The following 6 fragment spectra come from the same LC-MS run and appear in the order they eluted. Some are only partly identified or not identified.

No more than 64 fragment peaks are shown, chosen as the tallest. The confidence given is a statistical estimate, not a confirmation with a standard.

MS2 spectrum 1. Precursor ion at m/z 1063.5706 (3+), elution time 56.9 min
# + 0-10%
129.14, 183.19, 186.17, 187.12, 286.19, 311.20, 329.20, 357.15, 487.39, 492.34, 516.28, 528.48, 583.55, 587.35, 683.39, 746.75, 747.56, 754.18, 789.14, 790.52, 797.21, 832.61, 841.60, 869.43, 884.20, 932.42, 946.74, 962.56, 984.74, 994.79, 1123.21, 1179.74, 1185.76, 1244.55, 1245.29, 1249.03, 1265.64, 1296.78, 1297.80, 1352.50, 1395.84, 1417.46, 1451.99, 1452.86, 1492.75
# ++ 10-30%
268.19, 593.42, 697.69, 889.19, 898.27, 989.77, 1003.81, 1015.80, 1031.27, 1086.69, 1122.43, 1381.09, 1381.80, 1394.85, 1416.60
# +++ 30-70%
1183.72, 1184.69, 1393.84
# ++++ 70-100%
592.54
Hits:
1. VSVAAGSEEDHKLGTLSLPLPPAQTSDRLAK picked at isotope +1 | almost certain
Fragment matches: [(487.39, "y4"), (790.52, "y7 +TSD"), (1086.69, "y10 +PAQ"), (1183.72, "y11 +P"), (592.54, "y11 2+"), (1296.78, "y12 +L"), (1393.84, "y13 +P"), (697.69, "y13 2+"), (754.18, "y14 2+ +L"), (989.77, "y19 2+"), (1122.43, "y21 2+ +HK"), (1179.74, "y22 2+ +D"), (1244.55, "y23 2+ +E"), (1352.50, "y25 2+ +SE"), (1381.09, "y26 2+ +G"), (1416.60, "y27 2+ +A"), (1451.99, "y28 2+ +A"), (187.12, "b2 +VS"), (286.19, "b3 +V"), (357.15, "b4 +A"), (841.60, "b17 2+"), (898.27, "b18 2+ +L"), (946.74, "b19 2+ +P"), (129.14, "y1-H2O"), (268.19, "b3-H2O"), (683.39, "b8-H2O"), (832.61, "b17-H2O 2+"), (889.19, "b18-H2O 2+"), (962.56, "y28-H2O 3+ or y28-NH3 3+"), (1184.69, "y11 isotope"), (1297.80, "y12 isotope"), (1394.85, "y13 isotope")]

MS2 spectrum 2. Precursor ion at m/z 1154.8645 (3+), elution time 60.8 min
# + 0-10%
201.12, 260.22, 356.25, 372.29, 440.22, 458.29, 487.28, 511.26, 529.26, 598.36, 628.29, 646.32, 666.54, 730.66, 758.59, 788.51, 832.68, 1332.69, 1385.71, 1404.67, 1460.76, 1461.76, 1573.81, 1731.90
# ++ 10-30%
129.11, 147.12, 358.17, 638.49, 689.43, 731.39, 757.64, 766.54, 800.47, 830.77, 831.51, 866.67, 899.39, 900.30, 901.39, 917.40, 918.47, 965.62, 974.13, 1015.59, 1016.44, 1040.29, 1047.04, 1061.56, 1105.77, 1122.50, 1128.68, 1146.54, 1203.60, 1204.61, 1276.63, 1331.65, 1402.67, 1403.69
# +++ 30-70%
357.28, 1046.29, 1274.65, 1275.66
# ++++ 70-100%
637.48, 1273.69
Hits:
1. SGNSDSIERDAAQEAEAGTGLEPGSNSGQCSVPLK picked at isotope +1 | highly likely
Fragment matches: [(147.12, "y1 +K"), (260.22, "y2 +L"), (357.28, "y3 +P"), (646.32, "y6 +CSV"), (831.51, "y8 +GQ"), (918.47, "y9 +S"), (1273.69, "y13"), (637.48, "y13 2+"), (1402.67, "y14 +E"), (1061.56, "b10"), (1203.60, "b12 +AA"), (1331.65, "b13 +Q"), (666.54, "b13 2+"), (1460.76, "b14 +E"), (766.54, "b15 2+ +A"), (830.77, "b16 2+ +E"), (1731.90, "b17 +A"), (866.67, "b17 2+"), (974.13, "b20 2+ +GTG"), (129.11, "y1-H2O"), (1015.59, "y10-NH3"), (1385.71, "y14-NH3"), (358.17, "y3 isotope"), (832.68, "y8 isotope"), (1016.44, "y10-NH3 isotope"), (1204.61, "b12 isotope"), (1274.65, "y13 isotope"), (1332.69, "b13 isotope"), (1403.69, "y14 isotope"), (1461.76, "b14 isotope")]

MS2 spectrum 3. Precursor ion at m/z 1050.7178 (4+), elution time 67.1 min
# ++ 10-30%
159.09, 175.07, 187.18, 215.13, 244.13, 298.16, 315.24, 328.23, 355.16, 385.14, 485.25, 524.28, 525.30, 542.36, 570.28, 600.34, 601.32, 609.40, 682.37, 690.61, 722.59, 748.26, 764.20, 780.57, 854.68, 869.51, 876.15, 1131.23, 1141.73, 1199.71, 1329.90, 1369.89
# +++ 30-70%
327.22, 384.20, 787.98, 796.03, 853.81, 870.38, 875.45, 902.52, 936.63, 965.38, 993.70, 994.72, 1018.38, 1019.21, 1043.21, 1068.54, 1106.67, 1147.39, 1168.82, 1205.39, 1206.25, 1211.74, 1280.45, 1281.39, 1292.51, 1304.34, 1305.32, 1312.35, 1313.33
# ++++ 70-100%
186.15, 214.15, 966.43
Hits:
1. NVLGWQDANSTEFDPTTSHPVVVDM(ox)PEHNPGQM(diox)GGTMR | less likely
2. NVLGWQDANSTEFDPTTSHPVVVDM(ox)PEHNPGQMGGTM(diox)R | less likely
These differ only in where the modification sits.
Fragment matches under the best match: [(175.07, "y1 +R"), (869.51, "y8"), (966.43, "y9 +P"), (609.40, "y11 2+ +HN"), (722.59, "y13 2+ +PE"), (796.03, "y14 2+ +M(ox)"), (1312.35, "y24 2+"), (875.45, "y24 3+"), (1369.89, "y25 2+ +D"), (1329.90, "y36 3+"), (214.15, "b2 +NV"), (327.22, "b3 +L"), (384.20, "b4 +G"), (570.28, "b5 +W"), (186.15, "a2"), (542.36, "a5"), (1068.54, "y29 3+ or b10-NH3"), (159.09, "W immonium"), (385.14, "b4 isotope")]

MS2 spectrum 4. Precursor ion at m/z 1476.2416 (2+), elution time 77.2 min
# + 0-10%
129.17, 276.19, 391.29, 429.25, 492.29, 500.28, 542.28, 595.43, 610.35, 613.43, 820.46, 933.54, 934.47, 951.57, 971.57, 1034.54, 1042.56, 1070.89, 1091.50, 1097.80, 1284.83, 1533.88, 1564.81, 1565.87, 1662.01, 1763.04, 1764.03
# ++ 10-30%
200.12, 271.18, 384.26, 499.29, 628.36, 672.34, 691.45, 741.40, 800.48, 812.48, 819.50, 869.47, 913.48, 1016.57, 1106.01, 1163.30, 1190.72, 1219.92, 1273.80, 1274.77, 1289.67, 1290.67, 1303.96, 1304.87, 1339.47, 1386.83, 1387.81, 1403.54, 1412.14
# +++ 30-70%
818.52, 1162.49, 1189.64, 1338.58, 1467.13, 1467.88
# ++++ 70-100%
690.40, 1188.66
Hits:
1. AQALEDLAGFKELFQTPGTDKPTTDEK picked at isotope +1 | almost certain
Fragment matches: [(276.19, "y2 +EK"), (391.29, "y3 +D"), (492.29, "y4 +T"), (690.40, "y6 +PT"), (818.52, "y7 +K"), (933.54, "y8 +D"), (1034.54, "y9 +T"), (1091.50, "y10 +G"), (1188.66, "y11 +P"), (1289.67, "y12 +T"), (1564.81, "y14 +FQ"), (1162.49, "y21 2+"), (1219.92, "y22 2+ +D"), (200.12, "b2 +AQ"), (271.18, "b3 +A"), (384.26, "b4 +L"), (628.36, "b6 +ED"), (741.40, "b7 +L"), (812.48, "b8 +A"), (869.47, "b9 +G"), (1016.57, "b10 +F"), (1273.80, "b12 +KE"), (1386.83, "b13 +L"), (1533.88, "b14 +F"), (1662.01, "b15 +Q"), (1763.04, "b16 +T"), (1338.58, "b25 2+"), (129.17, "y1-H2O"), (672.34, "y6-H2O"), (800.48, "y7-H2O"), (610.35, "b6-H2O"), (1467.13, "prec-H2O 2+"), (691.45, "y6 isotope"), (819.50, "y7 isotope"), (1189.64, "y11 isotope"), (1274.77, "b12 isotope"), (1290.67, "y12 isotope"), (1387.81, "b13 isotope"), (1565.87, "y14 isotope"), (1764.03, "b16 isotope")]

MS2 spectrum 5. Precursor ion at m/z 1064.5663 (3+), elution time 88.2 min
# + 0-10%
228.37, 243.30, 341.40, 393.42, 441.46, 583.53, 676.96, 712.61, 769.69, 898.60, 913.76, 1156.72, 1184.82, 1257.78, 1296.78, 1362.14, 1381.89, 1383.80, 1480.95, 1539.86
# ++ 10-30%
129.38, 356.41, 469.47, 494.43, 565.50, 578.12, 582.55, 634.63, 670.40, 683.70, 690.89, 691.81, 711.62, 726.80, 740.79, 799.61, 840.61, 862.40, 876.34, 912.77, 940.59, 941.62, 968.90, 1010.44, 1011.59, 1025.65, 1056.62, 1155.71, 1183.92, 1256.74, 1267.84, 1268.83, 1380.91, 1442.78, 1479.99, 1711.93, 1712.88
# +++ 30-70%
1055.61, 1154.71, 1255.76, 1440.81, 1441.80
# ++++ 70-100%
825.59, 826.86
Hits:
1. KNIILEEGKEILVGDVGQTVDDPYATFVK picked at isotope +1 | about even
Fragment matches: [(393.42, "y3 +FVK"), (494.43, "y4 +T"), (565.50, "y5 +A"), (825.59, "y7 +PY"), (940.59, "y8 +D"), (1055.61, "y9 +D"), (1154.71, "y10 +V"), (1255.76, "y11 +T"), (1383.80, "y12 +Q"), (1440.81, "y13 +G"), (1539.86, "y14 +V"), (1711.93, "y16 +GD"), (1362.14, "y25 2+"), (243.30, "b2 +KN"), (356.41, "b3 +I"), (469.47, "b4 +I"), (582.55, "b5 +L"), (711.62, "b6 +E"), (840.61, "b7 +E"), (1025.65, "b9 +GK"), (1267.84, "b11 +EI"), (634.63, "b11 2+"), (1380.91, "b12 +L"), (1479.99, "b13 +V"), (740.79, "b13 2+"), (826.86, "b15 2+ +GD"), (968.90, "b18 2+ +VGQ"), (1183.92, "b22 2+"), (228.37, "y2-H2O"), (441.46, "a4"), (578.12, "b10 2+ or y10 2+"), (876.34, "b16 2+ or b24 3+"), (583.53, "b5 isotope"), (712.61, "b6 isotope"), (941.62, "y8 isotope"), (1056.62, "y9 isotope"), (1155.71, "y10 isotope"), (1256.74, "y11 isotope"), (1268.83, "b11 isotope"), (1381.89, "b12 isotope"), (1441.80, "y13 isotope"), (1480.95, "b13 isotope"), (1712.88, "y16 isotope")]

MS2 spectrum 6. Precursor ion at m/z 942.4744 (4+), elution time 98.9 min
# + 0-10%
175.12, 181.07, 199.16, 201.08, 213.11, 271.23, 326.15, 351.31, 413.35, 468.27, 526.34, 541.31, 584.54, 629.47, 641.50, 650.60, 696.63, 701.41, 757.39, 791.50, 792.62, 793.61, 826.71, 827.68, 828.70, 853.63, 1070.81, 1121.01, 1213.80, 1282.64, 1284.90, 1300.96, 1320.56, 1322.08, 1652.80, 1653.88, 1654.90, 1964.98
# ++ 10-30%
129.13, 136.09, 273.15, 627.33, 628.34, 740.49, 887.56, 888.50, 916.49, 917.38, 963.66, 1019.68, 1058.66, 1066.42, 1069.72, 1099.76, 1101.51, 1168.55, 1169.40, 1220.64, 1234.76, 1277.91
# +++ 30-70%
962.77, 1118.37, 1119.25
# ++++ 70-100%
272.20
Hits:
1. IKDNGVLFPDISMTPTIPWSPNRQWDEQLDPR picked at isotope +1 | highly likely
Fragment matches: [(175.12, "y1 +R"), (272.20, "y2 +P"), (757.39, "y6"), (1058.66, "y8 +WD"), (962.77, "y15 2+"), (1069.72, "y17 2+ +TI"), (1118.37, "y18 2+ +P"), (1277.91, "y21 2+ +SMT"), (627.33, "b6"), (740.49, "b7 +L"), (887.56, "b8 +F"), (1099.76, "b10 +PD"), (650.60, "b12 2+ +IS"), (1282.64, "b12-NH3"), (1168.55, "y19 2+ or y9-H2O")]

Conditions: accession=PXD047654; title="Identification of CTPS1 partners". The sample derives from Homo sapiens. The study asks which proteins associate with the CTP synthetase CTPS1. GFP-tagged CTPS1 or GFP alone was stably expressed in CTPS1-knockout HEK293T cells and pulled down with anti-GFP beads for interactor identification by LC-MS/MS, with four independent samples per bait. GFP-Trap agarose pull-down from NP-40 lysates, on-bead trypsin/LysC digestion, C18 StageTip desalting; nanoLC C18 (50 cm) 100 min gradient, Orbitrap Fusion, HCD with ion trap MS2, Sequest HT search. Recorded for this sample: strain: HEK293T; material: cells; extract: GFP-Trap immunoprecipitate, on-bead tryptic digest. The proteins had been digested by trypsin. Note that the data were acquired on Orbitrap Fusion with HCD fragmentation. The fragment scans are low resolution (about ±0.5 m/z).